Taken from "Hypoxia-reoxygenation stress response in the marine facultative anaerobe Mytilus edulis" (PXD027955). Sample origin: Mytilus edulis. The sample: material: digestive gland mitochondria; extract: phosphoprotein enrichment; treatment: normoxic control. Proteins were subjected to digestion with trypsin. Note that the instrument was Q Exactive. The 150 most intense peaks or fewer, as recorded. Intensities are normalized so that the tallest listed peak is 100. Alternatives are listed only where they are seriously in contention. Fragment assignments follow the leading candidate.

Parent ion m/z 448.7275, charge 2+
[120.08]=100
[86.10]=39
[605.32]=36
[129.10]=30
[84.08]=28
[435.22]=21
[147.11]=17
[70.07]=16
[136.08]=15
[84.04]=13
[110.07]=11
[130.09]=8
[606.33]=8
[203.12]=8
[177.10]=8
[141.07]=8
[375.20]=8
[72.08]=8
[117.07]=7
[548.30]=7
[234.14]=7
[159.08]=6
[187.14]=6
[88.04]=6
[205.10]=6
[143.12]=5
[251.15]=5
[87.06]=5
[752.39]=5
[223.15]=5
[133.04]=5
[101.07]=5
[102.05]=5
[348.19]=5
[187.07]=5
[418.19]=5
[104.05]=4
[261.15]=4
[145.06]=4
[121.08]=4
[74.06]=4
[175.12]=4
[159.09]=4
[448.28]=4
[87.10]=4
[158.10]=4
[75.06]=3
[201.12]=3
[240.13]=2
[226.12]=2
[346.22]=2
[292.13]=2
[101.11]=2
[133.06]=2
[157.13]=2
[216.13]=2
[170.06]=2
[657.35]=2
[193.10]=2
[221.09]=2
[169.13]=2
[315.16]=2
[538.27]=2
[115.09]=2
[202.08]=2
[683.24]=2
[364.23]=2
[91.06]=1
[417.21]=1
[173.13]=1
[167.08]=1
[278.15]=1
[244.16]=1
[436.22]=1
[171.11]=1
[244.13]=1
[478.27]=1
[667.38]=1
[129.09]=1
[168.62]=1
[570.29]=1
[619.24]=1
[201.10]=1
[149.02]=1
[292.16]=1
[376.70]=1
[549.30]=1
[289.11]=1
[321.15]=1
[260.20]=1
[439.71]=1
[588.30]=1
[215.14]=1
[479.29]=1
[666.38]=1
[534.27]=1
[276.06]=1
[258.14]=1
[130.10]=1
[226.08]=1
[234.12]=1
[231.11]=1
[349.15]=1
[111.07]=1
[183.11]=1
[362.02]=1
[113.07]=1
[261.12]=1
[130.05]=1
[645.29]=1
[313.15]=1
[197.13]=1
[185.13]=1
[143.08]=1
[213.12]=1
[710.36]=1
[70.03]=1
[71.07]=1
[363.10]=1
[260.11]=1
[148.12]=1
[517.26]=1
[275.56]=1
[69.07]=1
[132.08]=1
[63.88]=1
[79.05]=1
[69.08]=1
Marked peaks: 84.08: imm. K-NH3, 86.10: imm. L/I, 87.06: imm. N, 87.10: imm. L/I isotope, 101.11: imm. K, 117.07: a2, 120.08: imm. F, 121.08: imm. F isotope, 129.10: y1-H2O, 130.09: y1-NH3, 130.10: y1-H2O isotope, 143.12: int. GI-CO, 145.06: b2, 147.11: y1, 148.12: y1 isotope, 171.11: int. GI, 173.13: int. IS-CO, 177.10: int. GF-CO, 183.11: int. IS-H2O, 201.12: int. IS, 202.08: int. SN, 205.10: int. GF, 216.13: y2-H2O, 234.14: y2, 240.13: int. GIS-H2O, 258.14: int. GIS, 289.11: int. SNS, 292.13: b3, 321.15: a4, 348.19: y3, 349.15: b4, 375.20: int. GFGI, 376.70: y7++, 417.21: y4-H2O, 418.19: y4-NH3, 435.22: y4, 436.22: y4 isotope, 548.30: y5, 549.30: y5 isotope, 588.30: y6-NH3, 605.32: y6, 606.33: y6 isotope, 645.29: b7-H2O, 752.39: y7
Candidate peptides:
1. SGFGISNSK, 0.99
Mods: none
Elemental formula: C38H61N11O14
Theoretical neutral mass: 895.4399 Da
Precursor error: +0.6 ppm
Explained intensity: 63%
Bonds covered: 7 of 8